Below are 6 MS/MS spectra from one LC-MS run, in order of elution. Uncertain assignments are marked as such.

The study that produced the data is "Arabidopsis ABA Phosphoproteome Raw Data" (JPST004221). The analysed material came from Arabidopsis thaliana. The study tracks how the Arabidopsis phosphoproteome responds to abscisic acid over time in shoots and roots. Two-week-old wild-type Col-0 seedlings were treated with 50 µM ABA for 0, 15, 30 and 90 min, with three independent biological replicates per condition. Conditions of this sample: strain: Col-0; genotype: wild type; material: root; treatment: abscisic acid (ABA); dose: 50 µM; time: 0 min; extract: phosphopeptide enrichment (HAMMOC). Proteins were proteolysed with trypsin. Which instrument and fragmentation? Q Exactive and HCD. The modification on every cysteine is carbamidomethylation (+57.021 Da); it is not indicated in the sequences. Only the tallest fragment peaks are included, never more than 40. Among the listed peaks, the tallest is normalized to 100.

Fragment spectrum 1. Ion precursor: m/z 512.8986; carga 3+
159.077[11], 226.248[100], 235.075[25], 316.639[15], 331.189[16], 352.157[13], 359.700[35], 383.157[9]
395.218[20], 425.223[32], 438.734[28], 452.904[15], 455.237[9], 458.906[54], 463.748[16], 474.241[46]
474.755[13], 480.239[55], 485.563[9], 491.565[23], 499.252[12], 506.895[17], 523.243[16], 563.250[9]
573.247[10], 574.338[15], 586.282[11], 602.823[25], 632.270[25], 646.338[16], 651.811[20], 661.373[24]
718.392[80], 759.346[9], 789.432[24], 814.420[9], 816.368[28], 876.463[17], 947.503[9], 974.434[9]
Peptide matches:
1. M(+15.99)SGSLASAGSVS(+79.97)MKK 98%
Fragment annotation: 573.247 is y4; 759.346 is y6; 816.368 is y7; 974.434 is y9; 523.243 is y10^2; 651.811 is y13^2; 235.075 is b2; 563.250 is b6; 574.338 is y5-H3PO4; 661.373 is y6-H3PO4; 331.189 is y6-H3PO4^2; 718.392 is y7-H3PO4; 359.700 is y7-H3PO4^2; 789.432 is y8-H3PO4; 395.218 is y8-H3PO4^2; 876.463 is y9-H3PO4; 438.734 is y9-H3PO4^2; 947.503 is y10-H3PO4; 602.823 is y13-H3PO4^2; 646.338 is y14-H3PO4^2; 499.252 is b6-CH4SO; 586.282 is b7-CH4SO; 632.270 is b7-H2O; 480.239 is p-H3PO4^3; 491.565 is p-CH4SO^3; 506.895 is p-H2O^3; 159.077 is internal AS

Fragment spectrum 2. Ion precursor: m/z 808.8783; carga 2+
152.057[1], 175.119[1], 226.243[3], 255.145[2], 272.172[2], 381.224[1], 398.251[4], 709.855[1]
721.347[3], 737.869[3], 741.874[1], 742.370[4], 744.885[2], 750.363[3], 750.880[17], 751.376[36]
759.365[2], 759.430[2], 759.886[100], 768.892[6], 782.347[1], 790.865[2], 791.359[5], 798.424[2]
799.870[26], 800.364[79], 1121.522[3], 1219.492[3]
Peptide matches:
1. QLRPS(+79.97)FSSSSSTPR 50%
2. QLRPSFS(+79.97)SSSSTPR 35%
The doubt is over which residue is modified.
Fragment annotation for the leading candidate: 175.119 is y1; 272.172 is y2; 721.347 is y7; 1219.492 is y11; 398.251 is b3; 255.145 is y2-NH3; 1121.522 is y11-H3PO4; 381.224 is b3-NH3; 791.359 is b6-H2O; 798.424 is b7-H3PO4; 759.886 is p-H3PO4^2; 799.870 is p-H2O^2; 800.364 is p-NH3^2

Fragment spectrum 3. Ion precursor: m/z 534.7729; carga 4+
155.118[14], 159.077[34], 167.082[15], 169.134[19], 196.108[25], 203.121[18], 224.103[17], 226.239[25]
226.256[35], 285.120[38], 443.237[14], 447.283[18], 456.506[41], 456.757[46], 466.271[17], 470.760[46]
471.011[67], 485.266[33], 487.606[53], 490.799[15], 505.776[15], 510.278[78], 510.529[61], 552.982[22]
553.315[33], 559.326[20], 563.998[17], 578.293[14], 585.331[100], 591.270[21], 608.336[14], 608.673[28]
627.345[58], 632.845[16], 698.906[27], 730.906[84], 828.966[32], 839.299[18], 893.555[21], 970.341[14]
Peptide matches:
1. ASGS(+79.97)PPVPVM(+15.99)HSPPRPVTVK 85%
Fragment annotation: 893.555 is y8; 447.283 is y8^2; 490.799 is y9^2; 559.326 is y10^2; 632.845 is y11^2; 730.906 is y13^2; 487.606 is y13^3; 828.966 is y15^2; 552.982 is y15^3; 585.331 is y16^3; 159.077 is b2; 698.906 is y13-CH4SO^2; 285.120 is b4-H3PO4; 578.293 is b7-H3PO4; 510.278 is p-H3PO4^4; 510.529 is p-H3PO4^4+i; 553.315 is y15^3+i

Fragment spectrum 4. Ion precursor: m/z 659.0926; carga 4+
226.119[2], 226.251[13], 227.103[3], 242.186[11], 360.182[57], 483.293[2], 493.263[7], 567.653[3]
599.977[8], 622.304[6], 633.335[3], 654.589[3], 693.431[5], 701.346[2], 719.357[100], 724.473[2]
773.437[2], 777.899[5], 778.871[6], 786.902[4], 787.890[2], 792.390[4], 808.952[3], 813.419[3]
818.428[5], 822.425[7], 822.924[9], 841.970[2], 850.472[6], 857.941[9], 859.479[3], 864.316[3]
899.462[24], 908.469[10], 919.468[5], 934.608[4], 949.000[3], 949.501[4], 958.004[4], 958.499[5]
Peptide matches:
1. LKPVGTKPIPETS(+79.97)GSAATVPESSTAK 50%
2. LKPVGTKPIPET(+79.97)SGSAATVPESSTAK 20%
3. LKPVGTKPIPETSGS(+79.97)AATVPESSTAK 15%
The doubt is over which residue is modified.
Fragment annotation for the leading candidate: 493.263 is y5; 622.304 is y6; 719.357 is y7; 360.182 is y7^2; 818.428 is y8; 919.468 is y9; 242.186 is b2; 724.473 is b7; 934.608 is b9; 786.902 is b15^2; 822.425 is b16^2; 857.941 is b17^2; 908.469 is b18^2; 958.004 is b19^2; 701.346 is y7-H2O; 777.899 is b15-H2O^2; 773.437 is b16-H3PO4^2; 813.419 is b16-H2O^2; 808.952 is b17-H3PO4^2; 859.479 is b18-H3PO4^2; 899.462 is b18-H2O^2; 949.000 is b19-H2O^2; 654.589 is p-H2O^4; 227.103 is internal PE; 483.293 is internal PVGTK; 822.924 is b16^2+i; 949.501 is b19-H2O^2+i; 958.499 is b19^2+i

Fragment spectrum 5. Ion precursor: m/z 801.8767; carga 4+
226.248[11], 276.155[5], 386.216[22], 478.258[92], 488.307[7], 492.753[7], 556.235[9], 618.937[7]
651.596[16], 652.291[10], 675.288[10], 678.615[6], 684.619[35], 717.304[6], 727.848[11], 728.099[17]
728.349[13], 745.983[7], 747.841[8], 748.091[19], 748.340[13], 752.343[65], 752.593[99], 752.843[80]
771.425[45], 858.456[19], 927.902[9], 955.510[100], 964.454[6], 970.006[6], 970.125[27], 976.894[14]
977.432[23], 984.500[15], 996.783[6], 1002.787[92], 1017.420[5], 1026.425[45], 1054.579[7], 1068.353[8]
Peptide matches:
1. VVPTNQDS(+79.97)DTEPKKETEGDVPSPADVIEK 45%
2. VVPT(+79.97)NQDSDTEPKKETEGDVPSPADVIEK 20%
3. VVPTNQDSDT(+79.97)EPKKETEGDVPSPADVIEK 15%
4. VVPTNQDSDTEPKKET(+79.97)EGDVPSPADVIEK 5%
The doubt is over which residue is modified.
Fragment annotation for the leading candidate: 276.155 is y2; 488.307 is y4; 771.425 is y7; 386.216 is y7^2; 858.456 is y8; 955.510 is y9; 478.258 is y9^2; 1054.579 is y10; 970.006 is y18^2; 1002.787 is y27^3; 752.343 is y27^4; 556.235 is internal PTNQD; 752.593 is y27^4+i; 752.843 is y27^4+2i

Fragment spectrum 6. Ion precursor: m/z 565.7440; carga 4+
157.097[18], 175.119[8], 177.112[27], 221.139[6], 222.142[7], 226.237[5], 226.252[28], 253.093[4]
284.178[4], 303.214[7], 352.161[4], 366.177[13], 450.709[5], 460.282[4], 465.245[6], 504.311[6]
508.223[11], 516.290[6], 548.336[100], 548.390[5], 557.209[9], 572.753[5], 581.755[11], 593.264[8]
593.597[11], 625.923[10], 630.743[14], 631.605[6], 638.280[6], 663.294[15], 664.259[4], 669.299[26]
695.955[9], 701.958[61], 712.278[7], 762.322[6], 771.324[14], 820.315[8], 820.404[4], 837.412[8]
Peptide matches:
1. GVLDHVSEYFDCSHGSS(+79.97)KR 50%
2. GVLDHVSEYFDCSHGS(+79.97)SKR 35%
3. GVLDHVSEYFDCS(+79.97)HGSSKR 15%
The doubt is over which residue is modified.
Fragment annotation for the leading candidate: 175.119 is y1; 303.214 is y2; 557.209 is y9^2; 630.743 is y10^2; 712.278 is y11^2; 820.315 is y13^2; 625.923 is y15^3; 664.259 is y16^3; 701.958 is y17^3; 157.097 is b2; 837.412 is b8; 695.955 is b18^3; 516.290 is y5-H3PO4; 450.709 is y8-H3PO4^2; 508.223 is y9-H3PO4^2; 581.755 is y10-H3PO4^2; 663.294 is y11-H3PO4^2; 771.324 is y13-H3PO4^2; 253.093 is internal DH; 352.161 is internal DHV; 366.177 is internal LDH; 465.245 is internal VLDH